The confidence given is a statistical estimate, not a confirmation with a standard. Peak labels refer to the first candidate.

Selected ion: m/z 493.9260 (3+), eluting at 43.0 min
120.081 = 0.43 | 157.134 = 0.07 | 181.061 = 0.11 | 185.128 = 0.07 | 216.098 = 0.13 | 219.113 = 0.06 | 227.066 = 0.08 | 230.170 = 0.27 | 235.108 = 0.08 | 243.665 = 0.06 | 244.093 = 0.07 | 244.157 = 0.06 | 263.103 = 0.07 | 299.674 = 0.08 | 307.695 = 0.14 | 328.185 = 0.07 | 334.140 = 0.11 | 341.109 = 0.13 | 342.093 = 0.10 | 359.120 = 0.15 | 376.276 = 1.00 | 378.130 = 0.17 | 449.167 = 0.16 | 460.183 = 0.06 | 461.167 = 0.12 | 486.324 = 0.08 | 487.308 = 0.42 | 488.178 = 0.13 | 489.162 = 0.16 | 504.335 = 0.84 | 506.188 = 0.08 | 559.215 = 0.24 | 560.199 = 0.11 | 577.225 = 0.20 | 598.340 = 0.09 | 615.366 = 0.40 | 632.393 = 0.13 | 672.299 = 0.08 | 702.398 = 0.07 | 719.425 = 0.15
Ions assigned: y1 +K(tmt) = 376.276 | y2 +Q = 504.335 | y3 +Q = 632.393 | y4 +S = 719.425 | b2 +QD = 244.093 | b3 +D = 359.120 | b4 +F = 506.188 | b5 +A = 577.225 | y2-H2O = 486.324 | y2-NH3 = 487.308 | y2-NH3++ = 244.157 | y3-NH3 = 615.366 | y4-NH3 = 702.398 | b2-NH3 = 227.066 | b3-H2O = 341.109 | b3-NH3 = 342.093 | b4-H2O = 488.178 | b4-NH3 = 489.162 | b5-H2O = 559.215 | b5-NH3 = 560.199 | b6-H2O = 672.299 | a2 = 216.098 | internal-AL-CO = 157.134 | internal-AL = 185.128 | internal-FA = 219.113 | internal-DF-CO = 235.108 | internal-DF = 263.103 | internal-DFA = 334.140 | internal-DDF = 378.130 | internal-DDFA = 449.167 | imm. F = 120.081 | cleaved tag = 230.170
Candidate sequences:
  QDDFALASQQK(tmt) (high)
Mods: a TMT 6/10/11-plex tag on K11
Elemental formula: C61[13C]4H103N16[15N]O22
Error: -0.4 ppm
Matched intensity: 90%
Bond coverage: 8 of 10
Measured neutral mass: 1478.756 Da
Order taken from the database: Q1-D2, L6-A7

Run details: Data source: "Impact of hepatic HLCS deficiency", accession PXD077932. Sample: Mus musculus. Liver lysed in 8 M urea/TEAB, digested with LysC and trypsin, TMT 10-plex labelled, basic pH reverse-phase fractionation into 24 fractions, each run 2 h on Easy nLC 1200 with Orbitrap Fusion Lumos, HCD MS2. Peptides were produced with trypsin as the protease. The instrument was Orbitrap Fusion Lumos, and the fragmentation method was HCD.